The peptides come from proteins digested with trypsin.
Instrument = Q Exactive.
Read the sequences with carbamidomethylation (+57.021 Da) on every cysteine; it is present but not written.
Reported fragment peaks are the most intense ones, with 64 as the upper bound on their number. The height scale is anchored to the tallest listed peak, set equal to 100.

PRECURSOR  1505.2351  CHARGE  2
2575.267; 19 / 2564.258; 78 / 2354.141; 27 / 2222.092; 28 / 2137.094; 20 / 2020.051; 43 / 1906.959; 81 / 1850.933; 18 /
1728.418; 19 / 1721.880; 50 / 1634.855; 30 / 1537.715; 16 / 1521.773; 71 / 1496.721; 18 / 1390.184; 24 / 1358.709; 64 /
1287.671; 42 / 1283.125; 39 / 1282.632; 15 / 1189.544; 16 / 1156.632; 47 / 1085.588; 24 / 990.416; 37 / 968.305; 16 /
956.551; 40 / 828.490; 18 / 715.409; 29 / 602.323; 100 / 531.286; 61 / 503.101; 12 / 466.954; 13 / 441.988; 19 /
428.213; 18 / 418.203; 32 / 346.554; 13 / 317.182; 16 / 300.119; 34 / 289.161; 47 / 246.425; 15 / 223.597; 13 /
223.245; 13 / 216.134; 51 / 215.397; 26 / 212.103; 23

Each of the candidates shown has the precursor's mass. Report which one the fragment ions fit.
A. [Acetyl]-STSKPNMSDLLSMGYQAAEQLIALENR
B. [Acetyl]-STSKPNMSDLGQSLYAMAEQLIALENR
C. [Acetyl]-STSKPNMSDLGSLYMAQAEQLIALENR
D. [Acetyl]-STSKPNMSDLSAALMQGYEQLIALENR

Candidate B, [Acetyl]-STSKPNMSDLGQSLYAMAEQLIALENR. The number of matched b and y ions is 16 for A, 21 for B, 16 for C and 15 for D.

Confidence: 0.99
Peak assignments: 212.103 [internal-PN]; 216.134 [internal-SK]; 289.161 [y2]; 300.119 [b3-H2O]; 317.182 [internal-TSK]; 418.203 [y3]; 428.213 [b4-H2O]; 531.286 [y4]; 602.323 [y5]; 715.409 [y6]; 828.490 [y7]; 956.551 [y8]; 990.416 [b9]; 1085.588 [y9]; 1156.632 [y10]; 1282.632 [y23²⁺]; 1283.125 [y23²⁺ iso1]; 1287.671 [y11]; 1358.709 [y12]; 1390.184 [y25²⁺]; 1496.721 [precursor-NH3²⁺]; 1521.773 [y13]; 1634.855 [y14]; 1721.880 [y15]; 1906.959 [y17]; 2020.051 [y18]; 2222.092 [y20]; 2564.258 [y23]; 2575.267 [b24-NH3]